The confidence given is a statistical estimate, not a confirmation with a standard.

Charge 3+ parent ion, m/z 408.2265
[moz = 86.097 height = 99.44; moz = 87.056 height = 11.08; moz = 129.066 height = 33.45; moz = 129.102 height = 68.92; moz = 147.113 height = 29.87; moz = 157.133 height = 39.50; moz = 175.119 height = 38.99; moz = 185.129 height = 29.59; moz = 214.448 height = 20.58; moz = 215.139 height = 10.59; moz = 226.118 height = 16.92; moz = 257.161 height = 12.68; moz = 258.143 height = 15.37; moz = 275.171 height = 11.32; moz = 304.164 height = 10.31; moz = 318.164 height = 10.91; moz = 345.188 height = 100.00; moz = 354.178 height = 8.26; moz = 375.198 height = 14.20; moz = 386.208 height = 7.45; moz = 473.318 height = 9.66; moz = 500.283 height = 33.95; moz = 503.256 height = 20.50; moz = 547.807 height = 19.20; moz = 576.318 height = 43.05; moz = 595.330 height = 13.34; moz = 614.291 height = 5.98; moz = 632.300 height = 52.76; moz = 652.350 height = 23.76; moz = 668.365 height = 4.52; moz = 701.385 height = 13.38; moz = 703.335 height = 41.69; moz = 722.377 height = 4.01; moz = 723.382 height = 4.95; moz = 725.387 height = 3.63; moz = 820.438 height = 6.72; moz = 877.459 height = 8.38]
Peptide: AGNVRGPAPQQK
ID confidence: near certain, 99%
Lower-ranked matches: none
Bond coverage: 9 of 11
Stretches of unproven order: N3-R5
Fragment annotation: 87.056: immonium N, 129.066: b2, 129.102: y1-H2O, 147.113: y1, 226.118: int GPA, 257.161: y2-H2O, 258.143: y2-NH3, 275.171: y2, 318.164: b7-NH3++, 354.178: int PQQ, 386.208: y3-NH3, 500.283: y4, 547.807: y10++, 576.318: y11++, 652.350: b7, 668.365: y6, 723.382: b8, 725.387: y7, 820.438: b9

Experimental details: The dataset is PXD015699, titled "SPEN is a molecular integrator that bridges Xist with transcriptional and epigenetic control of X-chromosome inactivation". The specimen is from Mus musculus. Recorded for this sample: material: nuclear extract; extract: GFP-trap immunoprecipitate. Proteins were proteolysed with trypsin. MS instrument: Q Exactive HF-X | fragmentation: HCD.